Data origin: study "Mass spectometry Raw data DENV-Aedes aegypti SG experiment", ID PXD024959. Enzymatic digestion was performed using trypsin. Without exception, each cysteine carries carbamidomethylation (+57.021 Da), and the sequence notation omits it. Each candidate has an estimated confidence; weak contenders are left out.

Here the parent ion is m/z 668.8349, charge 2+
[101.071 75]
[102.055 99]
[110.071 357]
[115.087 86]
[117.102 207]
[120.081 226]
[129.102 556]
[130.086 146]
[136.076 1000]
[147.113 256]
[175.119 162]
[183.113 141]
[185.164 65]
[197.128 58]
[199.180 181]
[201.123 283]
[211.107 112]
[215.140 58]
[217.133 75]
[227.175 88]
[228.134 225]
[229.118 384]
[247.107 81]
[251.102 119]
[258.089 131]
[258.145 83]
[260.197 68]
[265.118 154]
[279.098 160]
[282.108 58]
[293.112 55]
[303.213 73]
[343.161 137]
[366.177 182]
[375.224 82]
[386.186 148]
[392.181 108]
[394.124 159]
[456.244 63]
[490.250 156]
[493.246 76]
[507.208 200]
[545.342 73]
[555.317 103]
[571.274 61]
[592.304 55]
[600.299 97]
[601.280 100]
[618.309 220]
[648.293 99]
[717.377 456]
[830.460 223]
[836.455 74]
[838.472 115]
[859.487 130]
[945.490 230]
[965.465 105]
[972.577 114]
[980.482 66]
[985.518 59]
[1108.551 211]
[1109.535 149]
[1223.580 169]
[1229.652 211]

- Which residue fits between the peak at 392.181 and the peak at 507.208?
  Delta = 115.027; match: aspartate (D) (residue mass 115.027).

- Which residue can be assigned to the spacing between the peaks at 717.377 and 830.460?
  The interval measures 113.083 and matches leucine or isoleucine (L/I), residue mass 113.084.

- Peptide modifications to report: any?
  No, none to report.

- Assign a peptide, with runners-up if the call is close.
  1. IDYDIVQDVEK, 99%

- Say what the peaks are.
  101.071 (immonium Q); 102.055 (immonium E); 129.102 (y1-H2O); 130.086 (y1-NH3); 136.076 (immonium Y); 147.113 (y1); 201.123 (a2); 211.107 (b2-H2O); 228.134 (int. VQ); 229.118 (b2); 251.102 (int. DY-CO); 258.145 (y2-H2O); 279.098 (int. DY); 343.161 (int. VQD); 375.224 (y3); 392.181 (b3); 394.124 (int. DYD); 456.244 (int. DIVQ); 490.250 (y4); 507.208 (b4); 600.299 (y5-H2O); 601.280 (y5-NH3); 618.309 (y5); 717.377 (y6); 830.460 (y7); 945.490 (y8); 1108.551 (y9); 1223.580 (y10)